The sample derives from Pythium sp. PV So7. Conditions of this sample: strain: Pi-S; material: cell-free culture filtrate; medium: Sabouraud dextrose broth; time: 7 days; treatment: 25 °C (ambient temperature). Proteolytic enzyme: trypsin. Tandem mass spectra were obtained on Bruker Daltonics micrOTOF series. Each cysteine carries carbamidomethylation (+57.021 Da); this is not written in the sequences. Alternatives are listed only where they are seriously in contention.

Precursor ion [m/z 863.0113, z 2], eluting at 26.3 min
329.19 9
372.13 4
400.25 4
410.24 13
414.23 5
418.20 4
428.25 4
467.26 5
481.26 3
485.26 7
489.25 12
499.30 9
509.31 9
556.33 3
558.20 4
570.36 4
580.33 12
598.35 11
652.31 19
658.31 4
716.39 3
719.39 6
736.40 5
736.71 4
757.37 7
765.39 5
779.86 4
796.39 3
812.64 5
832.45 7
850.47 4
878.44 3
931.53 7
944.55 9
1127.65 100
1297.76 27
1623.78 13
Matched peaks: 329.19 (y3), 719.39 (y6), 832.45 (y7), 931.53 (y8), 1127.65 (y10), 1297.76 (y12), 428.25 (b5), 485.26 (b6), 598.35 (b7), 410.24 (b5-H2O), 467.26 (b6-H2O), 580.33 (b7-H2O), 570.36 (a7)
Leading candidate: AVASVGLPVVLYNIPGR
Conf.: 99%
Precursor mass error: +5.5 ppm
Precursor neutral mass: 1724.008 Da